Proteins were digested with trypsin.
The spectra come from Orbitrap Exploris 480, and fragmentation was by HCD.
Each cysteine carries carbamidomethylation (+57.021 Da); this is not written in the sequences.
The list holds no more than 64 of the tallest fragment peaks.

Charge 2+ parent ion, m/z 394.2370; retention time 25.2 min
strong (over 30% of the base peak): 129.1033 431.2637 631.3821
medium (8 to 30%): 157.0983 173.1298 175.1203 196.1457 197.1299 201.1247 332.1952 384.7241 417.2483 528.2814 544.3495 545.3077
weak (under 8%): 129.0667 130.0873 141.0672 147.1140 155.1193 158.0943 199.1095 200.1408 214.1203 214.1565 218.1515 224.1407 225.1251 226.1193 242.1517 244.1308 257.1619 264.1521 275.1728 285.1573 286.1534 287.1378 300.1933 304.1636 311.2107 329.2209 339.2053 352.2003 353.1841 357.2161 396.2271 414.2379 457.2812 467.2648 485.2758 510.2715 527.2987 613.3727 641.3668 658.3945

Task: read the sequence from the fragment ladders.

Precursor at m/z 394.2370 and 2+, hence neutral mass 786.459 Da.

Series: y; read from: C-terminus; start: water plus a proton (19.018):
y1 147.1140: +128.0962 = K
y2 218.1515: +71.0375 = A
y3 275.1728: +57.0213 = G
y4 332.1952: +57.0224 = G
y5 431.2637: +99.0685 = V
y6 544.3495: +113.0858 = L/I
y7 631.3821: +87.0326 = S
Remaining mass between the last y ion and MH+: 156.08 = maybe R, or G + V; order not shown

b-ion ladder, read starting at the N-terminus, from a single proton (1.007):
b ion 157.0983: +156.0910 = maybe R, or G + V; order not shown
b ion 244.1308: +87.0325 = S
b ion 357.2161: +113.0853 = L/I
b ion 641.3668: +284.1507 = maybe Q + R; order not shown
The last b ion falls 128.09 short of MH+ minus water, which corresponds to K

The steps fix <gap 156.0910>SLVGGAK, where a mass stands for residues that they leave open. Read L as L or I.

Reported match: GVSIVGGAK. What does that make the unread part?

GV accounts for the 156.0910 gap (calc. 156.090).
Total: 786.460 Da calculated, 786.459 Da from the precursor.

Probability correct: 0.99
Peak annotations:
ion	m/z
int GA	129.0667
a2	129.1033
y1-17	130.0873
y1	147.1140
b2	157.0983
y2-18	200.1408
y2-17	201.1247
int VGG	214.1203
y2	218.1515
b3-18	226.1193
b3	244.1308
y3-18	257.1619
y3	275.1728
int VGGA	285.1573
int VSI	300.1933
a4	329.2209
y4	332.1952
b4-18	339.2053
b4	357.2161
y5-17	414.2379
y5	431.2637
y6	544.3495
y7-18	613.3727
y7	631.3821
b8	641.3668